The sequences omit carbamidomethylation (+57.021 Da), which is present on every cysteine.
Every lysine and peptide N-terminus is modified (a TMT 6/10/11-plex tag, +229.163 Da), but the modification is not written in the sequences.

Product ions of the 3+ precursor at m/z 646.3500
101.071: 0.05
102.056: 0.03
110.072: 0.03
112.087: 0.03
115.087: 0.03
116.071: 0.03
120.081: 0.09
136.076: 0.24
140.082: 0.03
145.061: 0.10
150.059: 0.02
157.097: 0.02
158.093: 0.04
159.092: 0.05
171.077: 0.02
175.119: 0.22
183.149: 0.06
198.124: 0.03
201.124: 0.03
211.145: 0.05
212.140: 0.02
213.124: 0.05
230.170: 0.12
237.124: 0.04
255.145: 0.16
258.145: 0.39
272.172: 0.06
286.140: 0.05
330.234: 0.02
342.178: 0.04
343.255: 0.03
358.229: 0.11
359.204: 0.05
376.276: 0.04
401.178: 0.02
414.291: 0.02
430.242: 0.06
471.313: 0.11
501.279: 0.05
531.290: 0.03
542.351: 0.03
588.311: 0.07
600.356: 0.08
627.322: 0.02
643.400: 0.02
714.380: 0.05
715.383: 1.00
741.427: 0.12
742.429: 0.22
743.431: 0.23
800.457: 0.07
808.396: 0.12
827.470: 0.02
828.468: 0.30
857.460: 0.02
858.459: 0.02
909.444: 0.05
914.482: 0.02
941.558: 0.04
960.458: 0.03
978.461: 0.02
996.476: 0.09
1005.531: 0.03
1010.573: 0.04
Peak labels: 175.119 y1 +R, 272.172 y2 +P, 359.204 y3 +S, 430.242 y4 +A, 501.279 y5 +A, 588.311 y6 +S, 808.396 y8 +YG, 909.444 y9 +T, 996.476 y10 +S, 358.229 b1 +Q, 471.313 b2 +L, 600.356 b3 +E, 715.383 b4 +D, 828.468 b5 +I, 941.558 b6 +I, 158.093 y1-NH3, 255.145 y2-NH3, 342.178 y3-NH3, 627.322 y7-H2O, 978.461 y10-H2O, 1010.573 b7-H2O, 330.234 a1, 145.061 internal GS, 201.124 internal IS, 101.071 imm(Q), 102.056 imm(E), 112.087 imm(R-NH3), 136.076 imm(Y), 230.170 intact tag
Top hit: QLEDIISTYGSAASPR - fairly high
Molecular formula: C81[13C]4H138N21[15N]O29
Error: +9.1 ppm
Neutral mass: 1936.028 Da

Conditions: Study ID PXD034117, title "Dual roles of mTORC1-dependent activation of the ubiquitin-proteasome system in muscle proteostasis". Source species: Mus musculus. Sample details: material: skeletal muscle. Proteins were digested with trypsin. Instrument | Q Exactive HF.